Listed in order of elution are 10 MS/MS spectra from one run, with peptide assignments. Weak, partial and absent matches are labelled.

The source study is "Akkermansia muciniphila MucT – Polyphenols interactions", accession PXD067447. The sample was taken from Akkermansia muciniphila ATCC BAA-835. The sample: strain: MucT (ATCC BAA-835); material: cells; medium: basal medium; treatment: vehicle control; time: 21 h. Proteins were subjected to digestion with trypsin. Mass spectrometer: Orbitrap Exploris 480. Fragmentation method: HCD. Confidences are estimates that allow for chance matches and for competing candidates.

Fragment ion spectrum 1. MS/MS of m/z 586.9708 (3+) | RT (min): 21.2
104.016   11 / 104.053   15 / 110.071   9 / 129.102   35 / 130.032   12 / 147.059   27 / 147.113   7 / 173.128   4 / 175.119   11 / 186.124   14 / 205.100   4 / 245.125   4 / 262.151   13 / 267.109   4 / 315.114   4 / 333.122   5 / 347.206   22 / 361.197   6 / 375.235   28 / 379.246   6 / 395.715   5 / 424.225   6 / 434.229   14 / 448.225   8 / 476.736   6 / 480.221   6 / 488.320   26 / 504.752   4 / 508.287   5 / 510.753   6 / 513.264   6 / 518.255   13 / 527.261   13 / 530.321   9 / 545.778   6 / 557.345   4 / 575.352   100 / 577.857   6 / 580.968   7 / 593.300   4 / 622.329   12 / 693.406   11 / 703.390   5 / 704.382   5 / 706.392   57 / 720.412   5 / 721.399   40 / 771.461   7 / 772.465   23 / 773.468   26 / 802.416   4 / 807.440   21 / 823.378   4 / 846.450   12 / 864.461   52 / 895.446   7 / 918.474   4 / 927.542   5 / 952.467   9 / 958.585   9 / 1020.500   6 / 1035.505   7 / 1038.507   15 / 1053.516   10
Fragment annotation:
mz,ion
175.119,y(1)
262.151,y(2)
375.235,y(3)
488.320,y(4)
575.352,y(5)
706.392,y(6)
807.440,y(7)
864.461,y(8)
1038.507,y(9)
379.246,b(3)
508.287,b(4)
622.329,b(6)
721.399,b(7)
895.446,b(8)
448.225,b(8)(2+)
952.467,b(9)
476.736,b(9)(2+)
1053.516,b(10)
527.261,b(10)(2+)
245.125,y(2)-NH3
557.345,y(5)-H2O
846.450,y(8)-H2O
424.225,y(8)-NH3(2+)
1020.500,y(9)-H2O
510.753,y(9)-H2O(2+)
703.390,b(7)-H2O
1035.505,b(10)-H2O
518.255,b(10)-H2O(2+)
693.406,a(7)
580.968,p-H2O(3+)
267.109,internal HE
315.114,internal C[+71.0371]GT-H2O
333.122,internal C[+71.0371]GT
104.053,Imm-M
110.071,Imm-H
Proposed sequence: KLHEGGVC[+71.0371]GTMSLISR
Assignment confidence: high, 90%
Alternative assignments: nothing close
Mods: propionamide on C8 | Bond coverage: 12 of 15

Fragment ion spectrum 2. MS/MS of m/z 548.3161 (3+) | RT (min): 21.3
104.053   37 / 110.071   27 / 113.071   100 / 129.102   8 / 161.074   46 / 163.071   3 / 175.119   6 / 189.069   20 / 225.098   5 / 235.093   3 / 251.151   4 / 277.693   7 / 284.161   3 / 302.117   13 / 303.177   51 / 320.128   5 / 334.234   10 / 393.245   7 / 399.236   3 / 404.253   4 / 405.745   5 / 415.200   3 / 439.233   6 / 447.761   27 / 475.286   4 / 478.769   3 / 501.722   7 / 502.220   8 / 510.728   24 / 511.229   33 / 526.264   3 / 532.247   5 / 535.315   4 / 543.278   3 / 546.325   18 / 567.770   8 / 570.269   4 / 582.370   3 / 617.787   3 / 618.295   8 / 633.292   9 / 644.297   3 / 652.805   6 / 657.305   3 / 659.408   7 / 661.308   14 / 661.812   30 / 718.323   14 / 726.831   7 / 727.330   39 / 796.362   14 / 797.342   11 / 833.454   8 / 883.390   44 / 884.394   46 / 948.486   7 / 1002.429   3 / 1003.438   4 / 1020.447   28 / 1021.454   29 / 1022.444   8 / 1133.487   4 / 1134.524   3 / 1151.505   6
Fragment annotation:
mz,ion
404.253,y(4)
475.286,y(5)
546.325,y(6)
659.408,y(7)
833.454,y(8)
948.486,y(9)
582.370,b(5)
405.745,b(7)(2+)
129.102,y(1)-H2O
Proposed sequence: TRKPVLDC[+71.0371]IAASGLK
Assignment confidence: low, 40%
Alternative assignments: nothing close

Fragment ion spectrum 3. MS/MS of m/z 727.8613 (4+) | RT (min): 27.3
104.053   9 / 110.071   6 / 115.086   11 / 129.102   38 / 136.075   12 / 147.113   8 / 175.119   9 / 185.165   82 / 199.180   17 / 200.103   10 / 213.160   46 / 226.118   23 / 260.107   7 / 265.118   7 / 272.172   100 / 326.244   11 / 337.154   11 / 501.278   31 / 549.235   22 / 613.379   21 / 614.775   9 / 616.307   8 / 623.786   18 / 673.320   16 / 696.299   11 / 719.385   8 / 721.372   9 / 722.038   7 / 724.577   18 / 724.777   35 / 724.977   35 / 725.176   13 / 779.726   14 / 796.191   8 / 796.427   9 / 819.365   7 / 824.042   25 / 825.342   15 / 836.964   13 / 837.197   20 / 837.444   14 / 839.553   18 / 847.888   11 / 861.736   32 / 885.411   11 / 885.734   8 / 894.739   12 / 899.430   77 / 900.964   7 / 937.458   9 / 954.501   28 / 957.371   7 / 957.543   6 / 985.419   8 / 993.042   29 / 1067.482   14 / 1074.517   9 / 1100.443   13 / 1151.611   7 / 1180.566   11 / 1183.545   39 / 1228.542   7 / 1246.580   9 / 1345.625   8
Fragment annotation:
mz,ion
147.113,y(1)
337.154,y(3)
549.235,y(5)
696.299,y(6)
825.342,y(7)
1067.482,y(9)
1180.566,y(10)
847.888,y(16)(2+)
824.042,y(23)(3+)
861.736,y(24)(3+)
899.430,y(25)(3+)
213.160,b(2)
326.244,b(3)
129.102,y(1)-H2O
185.165,a(2)
200.103,internal GAA
Proposed sequence: VILISRSPSSC[+71.0371]GGAAEEINKEFPDSCK
Assignment confidence: very low, 35%
Alternative assignments: nothing close

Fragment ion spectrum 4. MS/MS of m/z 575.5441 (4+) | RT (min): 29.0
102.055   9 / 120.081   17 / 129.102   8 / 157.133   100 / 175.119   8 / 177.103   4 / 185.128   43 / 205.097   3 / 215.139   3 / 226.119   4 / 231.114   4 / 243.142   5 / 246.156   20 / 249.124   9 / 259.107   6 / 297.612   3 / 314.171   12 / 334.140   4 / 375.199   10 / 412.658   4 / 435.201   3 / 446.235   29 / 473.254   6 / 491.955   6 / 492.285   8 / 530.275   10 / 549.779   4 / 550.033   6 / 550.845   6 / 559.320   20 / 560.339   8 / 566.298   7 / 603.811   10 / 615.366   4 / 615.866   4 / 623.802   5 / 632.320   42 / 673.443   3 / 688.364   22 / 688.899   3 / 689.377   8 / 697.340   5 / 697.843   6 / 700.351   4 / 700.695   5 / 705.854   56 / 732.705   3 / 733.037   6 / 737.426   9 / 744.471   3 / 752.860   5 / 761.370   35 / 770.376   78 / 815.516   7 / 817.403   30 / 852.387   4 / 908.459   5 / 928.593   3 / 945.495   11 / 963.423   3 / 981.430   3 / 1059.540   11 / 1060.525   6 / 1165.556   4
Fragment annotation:
mz,ion
175.119,y(1)
673.443,y(5)
744.471,y(6)
815.516,y(7)
928.593,y(8)
550.845,y(10)(2+)
615.366,y(11)(2+)
688.899,y(12)(2+)
737.426,y(13)(2+)
491.955,y(13)(3+)
700.351,y(18)(3+)
732.705,y(19)(3+)
549.779,y(19)(4+)
412.658,b(7)(2+)
102.055,Imm-E
120.081,Imm-F
492.285,y(13)(3+)+i
550.033,y(19)(4+)+i
615.866,y(11)(2+)+i
733.037,y(19)(3+)+i
Proposed sequence: TPDEDHEPFETAIAAIKKER as its M+2 isotope
Assignment confidence: high, 90%
Alternative assignments: nothing close
Mods: none | Bond coverage: 11 of 19

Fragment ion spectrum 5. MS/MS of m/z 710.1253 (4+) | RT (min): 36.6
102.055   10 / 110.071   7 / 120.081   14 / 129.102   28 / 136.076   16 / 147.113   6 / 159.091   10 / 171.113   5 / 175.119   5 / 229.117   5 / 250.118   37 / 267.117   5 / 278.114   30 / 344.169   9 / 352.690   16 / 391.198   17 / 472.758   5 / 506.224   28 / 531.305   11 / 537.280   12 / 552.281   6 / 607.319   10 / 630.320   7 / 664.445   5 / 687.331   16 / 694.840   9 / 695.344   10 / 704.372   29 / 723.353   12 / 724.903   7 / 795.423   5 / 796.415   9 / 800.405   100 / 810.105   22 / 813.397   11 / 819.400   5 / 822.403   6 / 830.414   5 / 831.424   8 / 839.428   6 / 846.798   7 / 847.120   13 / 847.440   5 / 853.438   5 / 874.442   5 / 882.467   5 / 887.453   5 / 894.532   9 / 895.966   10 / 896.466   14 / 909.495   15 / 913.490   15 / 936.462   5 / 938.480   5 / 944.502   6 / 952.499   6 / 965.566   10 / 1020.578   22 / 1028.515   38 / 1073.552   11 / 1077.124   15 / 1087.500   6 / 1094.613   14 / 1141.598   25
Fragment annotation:
mz,ion
147.113,y(1)
664.445,y(5)
894.532,y(7)
965.566,y(8)
1094.613,y(9)
724.903,y(13)(2+)
882.467,y(15)(2+)
171.113,b(2)
831.424,b(7)
944.502,b(8)
472.758,b(8)(2+)
1073.552,b(9)
537.280,b(9)(2+)
630.320,b(10)(2+)
694.840,b(11)(2+)
723.353,b(12)(2+)
822.403,b(14)(2+)
936.462,b(16)(2+)
129.102,y(1)-H2O
938.480,y(16)-NH3(2+)
813.397,b(14)-H2O(2+)
102.055,Imm-E
110.071,Imm-H
120.081,Imm-F
136.076,Imm-Y
159.091,Imm-W
695.344,b(11)(2+)+i
Proposed sequence: VAHRYGFLEWEGPTVEATELYLKK as its M+1 isotope
Assignment confidence: very high, 99%
Alternative assignments: nothing close
Mods: none | Bond coverage: 13 of 23

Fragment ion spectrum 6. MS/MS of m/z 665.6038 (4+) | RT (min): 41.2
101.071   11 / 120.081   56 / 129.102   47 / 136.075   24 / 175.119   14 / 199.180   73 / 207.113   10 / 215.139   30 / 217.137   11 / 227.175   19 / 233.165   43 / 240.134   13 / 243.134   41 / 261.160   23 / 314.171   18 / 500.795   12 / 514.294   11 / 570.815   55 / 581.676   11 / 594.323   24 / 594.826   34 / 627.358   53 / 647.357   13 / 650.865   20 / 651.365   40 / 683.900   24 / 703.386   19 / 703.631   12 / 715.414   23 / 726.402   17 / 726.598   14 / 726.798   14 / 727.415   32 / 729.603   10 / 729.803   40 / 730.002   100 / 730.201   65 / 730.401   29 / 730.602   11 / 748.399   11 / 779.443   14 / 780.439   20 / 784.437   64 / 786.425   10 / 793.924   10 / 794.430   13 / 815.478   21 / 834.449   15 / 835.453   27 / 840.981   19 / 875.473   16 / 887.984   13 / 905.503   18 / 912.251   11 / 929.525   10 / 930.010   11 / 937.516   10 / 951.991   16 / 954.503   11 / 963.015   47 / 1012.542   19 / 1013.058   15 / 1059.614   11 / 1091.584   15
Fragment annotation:
mz,ion
175.119,y(1)
570.815,y(11)(2+)
627.358,y(12)(2+)
683.900,y(13)(2+)
727.415,y(14)(2+)
784.437,y(15)(2+)
840.981,y(16)(2+)
905.503,y(17)(2+)
963.015,y(18)(2+)
1012.542,y(19)(2+)
1091.584,y(21)(2+)
243.134,b(2)
314.171,b(3)
954.503,y(18)-NH3(2+)
215.139,a(2)
136.075,Imm-Y
Proposed sequence: IEAYGTVDELNSLIGVVRHSGVSSR as its M+1 isotope
Assignment confidence: very high, 99%
Alternative assignments: nothing close
Mods: none | Bond coverage: 13 of 24

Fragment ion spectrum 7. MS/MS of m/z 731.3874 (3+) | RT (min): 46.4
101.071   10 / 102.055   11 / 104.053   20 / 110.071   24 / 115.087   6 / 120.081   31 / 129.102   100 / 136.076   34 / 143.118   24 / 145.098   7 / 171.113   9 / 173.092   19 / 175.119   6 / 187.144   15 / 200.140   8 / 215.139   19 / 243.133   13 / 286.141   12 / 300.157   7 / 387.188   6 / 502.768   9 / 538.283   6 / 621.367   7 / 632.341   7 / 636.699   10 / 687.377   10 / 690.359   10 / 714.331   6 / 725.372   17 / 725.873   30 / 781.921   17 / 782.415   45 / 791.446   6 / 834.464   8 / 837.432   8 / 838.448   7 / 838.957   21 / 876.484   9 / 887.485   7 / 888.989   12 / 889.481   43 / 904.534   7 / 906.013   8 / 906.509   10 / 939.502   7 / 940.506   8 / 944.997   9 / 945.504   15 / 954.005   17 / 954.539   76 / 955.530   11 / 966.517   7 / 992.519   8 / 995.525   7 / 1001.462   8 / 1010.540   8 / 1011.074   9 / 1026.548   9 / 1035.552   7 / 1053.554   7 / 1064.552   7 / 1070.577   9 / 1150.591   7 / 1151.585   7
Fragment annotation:
mz,ion
992.519,y(10)
1150.591,y(12)
632.341,y(13)(2+)
725.372,y(15)(2+)
781.921,y(16)(2+)
838.448,y(17)(2+)
888.989,y(18)(2+)
286.141,b(3)
129.102,y(1)-H2O
944.997,y(19)-NH3(2+)
102.055,Imm-E
104.053,Imm-M
725.873,y(15)(2+)+i
838.957,y(17)(2+)+i
945.504,y(19)-NH3(2+)+i
1151.585,y(12)+i
Proposed sequence: GDLETLLADLSAGMKEKTGGGK as its M+1 isotope
Assignment confidence: high, 90%
Alternative assignments: nothing close
Mods: none | Bond coverage: 8 of 21

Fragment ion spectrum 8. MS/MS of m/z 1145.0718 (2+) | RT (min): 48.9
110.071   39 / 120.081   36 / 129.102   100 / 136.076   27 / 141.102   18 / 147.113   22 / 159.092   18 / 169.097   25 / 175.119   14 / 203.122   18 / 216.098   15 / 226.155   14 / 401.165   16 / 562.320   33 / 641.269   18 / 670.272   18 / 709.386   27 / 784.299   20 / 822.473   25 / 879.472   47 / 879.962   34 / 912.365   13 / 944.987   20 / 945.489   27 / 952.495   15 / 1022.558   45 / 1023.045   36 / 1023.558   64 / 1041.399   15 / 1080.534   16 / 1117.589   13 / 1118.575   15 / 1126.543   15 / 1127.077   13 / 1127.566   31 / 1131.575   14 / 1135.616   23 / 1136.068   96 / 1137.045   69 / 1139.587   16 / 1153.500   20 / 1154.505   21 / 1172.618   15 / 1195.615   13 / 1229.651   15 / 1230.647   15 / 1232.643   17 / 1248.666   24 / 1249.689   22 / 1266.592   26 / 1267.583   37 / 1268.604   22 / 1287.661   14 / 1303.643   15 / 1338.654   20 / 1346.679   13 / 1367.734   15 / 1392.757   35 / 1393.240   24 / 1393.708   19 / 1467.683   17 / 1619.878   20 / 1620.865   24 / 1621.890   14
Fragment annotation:
mz,ion
147.113,y(1)
562.320,y(5)
709.386,y(6)
822.473,y(7)
1022.558,y(9)
1135.616,y(10)
1619.878,y(14)
401.165,b(4)
784.299,b(7)
912.365,b(8)
1153.500,b(10)
1266.592,b(11)
129.102,y(1)-H2O
1136.068,p-NH3(2+)
110.071,Imm-H
120.081,Imm-F
1023.558,y(9)+i
1154.505,b(10)+i
Proposed sequence: EDGVMHDQQLIAELFSNTIK as its M+1 isotope
Assignment confidence: low, 45%
Alternative assignments: EDGVMHDQQIIAELFSNTIK as its M+1 isotope (low, 45%); EDGVMHDQQ[+0.9840]LIAELFSNTIK (very low, 10%)

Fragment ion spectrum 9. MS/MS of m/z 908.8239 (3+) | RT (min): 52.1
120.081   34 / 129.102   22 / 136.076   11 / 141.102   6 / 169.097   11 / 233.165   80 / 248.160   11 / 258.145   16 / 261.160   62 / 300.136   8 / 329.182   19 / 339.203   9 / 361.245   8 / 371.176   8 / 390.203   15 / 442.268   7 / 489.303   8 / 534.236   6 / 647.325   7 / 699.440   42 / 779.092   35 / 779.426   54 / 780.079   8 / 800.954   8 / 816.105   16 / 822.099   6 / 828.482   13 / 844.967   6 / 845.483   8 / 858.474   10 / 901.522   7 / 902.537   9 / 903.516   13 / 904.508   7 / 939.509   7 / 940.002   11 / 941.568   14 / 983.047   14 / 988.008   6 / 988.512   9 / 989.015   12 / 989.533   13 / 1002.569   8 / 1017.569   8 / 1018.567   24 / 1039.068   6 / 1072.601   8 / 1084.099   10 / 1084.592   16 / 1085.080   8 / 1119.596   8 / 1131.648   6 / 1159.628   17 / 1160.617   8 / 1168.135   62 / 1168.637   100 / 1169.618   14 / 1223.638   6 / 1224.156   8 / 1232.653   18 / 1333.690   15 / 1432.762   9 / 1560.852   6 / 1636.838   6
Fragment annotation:
mz,ion
248.160,y(2)
361.245,y(3)
489.303,y(4)
699.440,y(6)
828.482,y(7)
941.568,y(8)
1072.601,y(9)
1159.628,y(10)
1333.690,y(11)
1432.762,y(12)
1560.852,y(13)
844.967,y(14)(2+)
901.522,y(15)(2+)
983.047,y(16)(2+)
1018.567,y(17)(2+)
1084.099,y(18)(2+)
1119.596,y(19)(2+)
1168.135,y(20)(2+)
779.092,y(20)(3+)
1232.653,y(21)(2+)
261.160,b(2)
390.203,b(3)
129.102,y(1)-H2O
1223.638,y(21)-H2O(2+)
233.165,a(2)
141.102,internal PA-CO
169.097,internal PA
300.136,internal PAM
339.203,internal PLQ
371.176,internal PAMA
534.236,internal PAMAY
647.325,internal PAMAYL
120.081,Imm-F
136.076,Imm-Y
779.426,y(20)(3+)+i
1084.592,y(18)(2+)+i
1168.637,y(20)(2+)+i
Proposed sequence: FLEPAMAYLKKVC[+71.0371]SMLEPLQITK
Assignment confidence: moderate, 75%
Alternative assignments: nothing close

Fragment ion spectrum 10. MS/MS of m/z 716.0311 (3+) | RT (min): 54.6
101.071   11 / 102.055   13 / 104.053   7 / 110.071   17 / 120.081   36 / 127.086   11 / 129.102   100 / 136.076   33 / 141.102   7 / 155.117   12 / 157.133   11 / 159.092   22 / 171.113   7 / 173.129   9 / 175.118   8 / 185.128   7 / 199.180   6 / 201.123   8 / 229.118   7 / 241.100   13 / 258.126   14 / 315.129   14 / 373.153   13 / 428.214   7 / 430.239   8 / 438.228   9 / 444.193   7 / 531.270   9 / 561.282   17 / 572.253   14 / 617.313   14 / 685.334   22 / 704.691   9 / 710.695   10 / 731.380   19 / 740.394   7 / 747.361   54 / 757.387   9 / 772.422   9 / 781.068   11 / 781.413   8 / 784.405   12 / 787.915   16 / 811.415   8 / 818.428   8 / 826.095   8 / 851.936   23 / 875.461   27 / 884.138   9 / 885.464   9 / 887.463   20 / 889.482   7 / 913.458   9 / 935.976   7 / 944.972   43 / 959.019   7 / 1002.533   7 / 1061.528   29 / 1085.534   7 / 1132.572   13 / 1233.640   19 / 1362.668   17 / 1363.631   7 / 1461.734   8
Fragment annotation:
mz,ion
175.118,y(1)
430.239,y(4)
561.282,y(5)
747.361,y(6)
875.461,y(7)
438.228,y(7)(2+)
1061.528,y(8)
531.270,y(8)(2+)
1132.572,y(9)
1233.640,y(10)
617.313,y(10)(2+)
1362.668,y(11)
1461.734,y(12)
731.380,y(12)(2+)
787.915,y(13)(2+)
851.936,y(15)(2+)
887.463,y(16)(2+)
944.972,y(17)(2+)
258.126,b(2)
373.153,b(3)
444.193,b(4)
572.253,b(6)
685.334,b(7)
784.405,b(8)
913.458,b(9)
1085.534,b(11)
935.976,y(17)-H2O(2+)
241.100,b(2)-NH3
157.133,internal AI-CO
185.128,internal AI
201.123,internal VE-CO
229.118,internal VE
315.129,internal DAGA
102.055,Imm-E
104.053,Imm-M
159.092,Imm-W
Proposed sequence: [+26.0157]-CKDAGAIVETAWKWMTGPR
Assignment confidence: high, 90%
Alternative assignments: nothing close
Mods: an acetaldehyde adduct on the N-terminus | Bond coverage: 14 of 18